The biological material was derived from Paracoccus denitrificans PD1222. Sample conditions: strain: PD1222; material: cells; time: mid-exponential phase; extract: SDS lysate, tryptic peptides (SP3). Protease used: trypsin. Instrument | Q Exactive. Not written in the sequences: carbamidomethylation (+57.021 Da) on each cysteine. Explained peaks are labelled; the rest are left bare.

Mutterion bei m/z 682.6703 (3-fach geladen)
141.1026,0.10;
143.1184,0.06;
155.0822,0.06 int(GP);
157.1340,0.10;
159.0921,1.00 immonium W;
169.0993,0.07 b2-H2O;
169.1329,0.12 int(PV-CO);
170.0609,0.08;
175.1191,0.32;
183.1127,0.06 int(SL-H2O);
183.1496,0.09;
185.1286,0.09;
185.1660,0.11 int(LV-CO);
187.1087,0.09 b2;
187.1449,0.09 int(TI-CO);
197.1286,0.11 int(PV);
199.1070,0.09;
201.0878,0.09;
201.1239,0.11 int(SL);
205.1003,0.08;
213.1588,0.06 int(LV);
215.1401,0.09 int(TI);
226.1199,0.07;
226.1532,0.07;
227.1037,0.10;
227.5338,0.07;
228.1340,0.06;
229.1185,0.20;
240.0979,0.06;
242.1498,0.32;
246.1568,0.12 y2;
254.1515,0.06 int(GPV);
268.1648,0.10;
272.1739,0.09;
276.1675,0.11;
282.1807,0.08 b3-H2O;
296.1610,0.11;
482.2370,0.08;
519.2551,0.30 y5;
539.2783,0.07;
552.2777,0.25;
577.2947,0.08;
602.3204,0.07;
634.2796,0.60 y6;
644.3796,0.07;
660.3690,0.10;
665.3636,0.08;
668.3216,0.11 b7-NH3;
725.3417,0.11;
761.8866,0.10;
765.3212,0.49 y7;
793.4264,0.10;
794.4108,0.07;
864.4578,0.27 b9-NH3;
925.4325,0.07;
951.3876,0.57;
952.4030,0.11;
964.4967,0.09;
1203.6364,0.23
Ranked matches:
#1 VSLVNDGPVTIWMDSADRA, probability 90%
Mods: none | Elemental formula: C88H140N24O30S | Monoisotopic mass: 2044.9888 Da | Precursor mass error: +0.1 ppm | Share of listed intensity explained: 46% | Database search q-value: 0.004 | Protein's organism: Paracoccus denitrificans | Measured neutral mass: 2044.989 Da
Probably mixed in: GAIVTSVSEPEIAQIFETR [z=3] - y1 175.1191, b3 242.1498, y2 276.1675, y4 552.2777, y5 665.3636, y6 793.4264, y10 1203.6364